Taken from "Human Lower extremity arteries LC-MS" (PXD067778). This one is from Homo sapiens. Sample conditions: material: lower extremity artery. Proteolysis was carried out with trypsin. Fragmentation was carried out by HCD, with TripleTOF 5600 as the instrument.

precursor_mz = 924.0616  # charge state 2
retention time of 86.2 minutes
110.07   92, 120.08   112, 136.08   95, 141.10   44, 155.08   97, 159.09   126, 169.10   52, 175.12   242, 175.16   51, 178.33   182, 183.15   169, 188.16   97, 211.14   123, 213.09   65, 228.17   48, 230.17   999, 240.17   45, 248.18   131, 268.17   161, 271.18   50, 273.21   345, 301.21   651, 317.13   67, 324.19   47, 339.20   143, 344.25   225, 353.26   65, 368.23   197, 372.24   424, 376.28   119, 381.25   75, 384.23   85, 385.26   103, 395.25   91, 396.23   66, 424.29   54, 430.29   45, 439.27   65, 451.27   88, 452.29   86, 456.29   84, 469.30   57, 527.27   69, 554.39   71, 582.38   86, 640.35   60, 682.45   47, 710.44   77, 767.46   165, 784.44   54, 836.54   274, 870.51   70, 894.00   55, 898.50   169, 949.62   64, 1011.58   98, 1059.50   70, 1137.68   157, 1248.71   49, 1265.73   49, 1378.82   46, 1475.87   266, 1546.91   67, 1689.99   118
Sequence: (tmt)-AAPLQGMLPGLLAPLR
Match probability: 99%
Competing matches: -
Modifications: a TMT 6/10/11-plex tag on the N-terminus; Intensity explained: 77%; Cleavages seen: 12 of 15; Source protein: Collagen alpha-3(VI) chain (COL6A3, P12111); Protein's organism: Homo sapiens; Observed mass: 1846.109 Da; Order not fixed by the main ion series: P9-G10, P14-L15
Annotated peaks:
110.07   92 none, 120.08   112 none, 136.08   95 none, 141.10   44 int. AP-CO, 155.08   97 int. PG, 159.09   126 none, 169.10   52 int. AP, 175.12   242 y1, 175.16   51 none, 178.33   182 none, 183.15   169 int. PL-CO, 188.16   97 none, 211.14   123 int. PL, 213.09   65 none, 228.17   48 none, 230.17   999 cleaved tag, 240.17   45 none, 248.18   131 none, 268.17   161 int. LPG, 271.18   50 y2-NH3, 273.21   345 a1, 301.21   651 b1, 317.13   67 int. QGM, 324.19   47 none, 339.20   143 int. PLQ, 344.25   225 a2, 353.26   65 none, 368.23   197 y3-NH3, 372.24   424 b2, 376.28   119 none, 381.25   75 int. LPGL, 384.23   85 none, 385.26   103 y3, 395.25   91 none, 396.23   66 int. PLQG, 424.29   54 none, 430.29   45 none, 439.27   65 y4-NH3, 451.27   88 none, 452.29   86 int. PGLLA, 456.29   84 y4, 469.30   57 b3, 527.27   69 int. PLQGM, 554.39   71 a4, 582.38   86 b4, 640.35   60 int. PLQGML, 682.45   47 y6, 710.44   77 b5, 767.46   165 b6, 784.44   54 none, 836.54   274 y8, 870.51   70 a7, 894.00   55 none, 898.50   169 b7, 949.62   64 y9, 1011.58   98 b8, 1059.50   70 none, 1137.68   157 y11, 1248.71   49 y12-NH3, 1265.73   49 y12, 1378.82   46 y13, 1475.87   266 y14, 1546.91   67 y15, 1689.99   118 none